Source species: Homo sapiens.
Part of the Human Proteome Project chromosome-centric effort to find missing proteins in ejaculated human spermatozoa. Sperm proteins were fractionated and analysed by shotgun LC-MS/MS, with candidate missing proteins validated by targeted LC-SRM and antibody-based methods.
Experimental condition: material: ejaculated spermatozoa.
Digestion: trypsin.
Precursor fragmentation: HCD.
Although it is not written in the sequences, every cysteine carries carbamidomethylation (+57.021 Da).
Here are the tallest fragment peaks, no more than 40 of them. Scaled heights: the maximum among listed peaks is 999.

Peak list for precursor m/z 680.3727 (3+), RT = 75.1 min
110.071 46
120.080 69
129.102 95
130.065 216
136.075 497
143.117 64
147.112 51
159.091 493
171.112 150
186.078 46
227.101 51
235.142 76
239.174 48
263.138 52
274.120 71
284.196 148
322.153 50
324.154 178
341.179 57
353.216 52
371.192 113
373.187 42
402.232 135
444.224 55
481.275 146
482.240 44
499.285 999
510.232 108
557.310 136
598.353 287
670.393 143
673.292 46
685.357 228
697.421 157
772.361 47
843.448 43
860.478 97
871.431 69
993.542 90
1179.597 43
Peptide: VALICLPPEWYVVPPGTK
Probability correct: 0.99
Not ruled out: none in contention
Mods: only the fixed ones
Molecular formula: C98H151N21O24S
Share of listed intensity explained: 82%
Bonds covered: 11 of 17
Observed mass: 2038.096 Da
Peak labels: 147.11 (y1); 402.23 (y4); 499.29 (y5); 598.35 (y6); 697.42 (y7); 860.48 (y8); 685.36 (y12²⁺); 171.11 (b2); 284.20 (b3); 557.31 (b5); 670.39 (b6); 993.54 (b9); 129.10 (y1-H2O); 481.28 (y5-H2O); 143.12 (a2); 227.10 (int(PE)); 235.14 (int(YV-CO)); 263.14 (int(YV)); 274.12 (int(IC)); 324.15 (int(PPE)); 510.23 (int(PPEW)); 673.29 (int(PPEWY)); 772.36 (int(PPEWYV)); 136.08 (imm. Y); 159.09 (imm. W)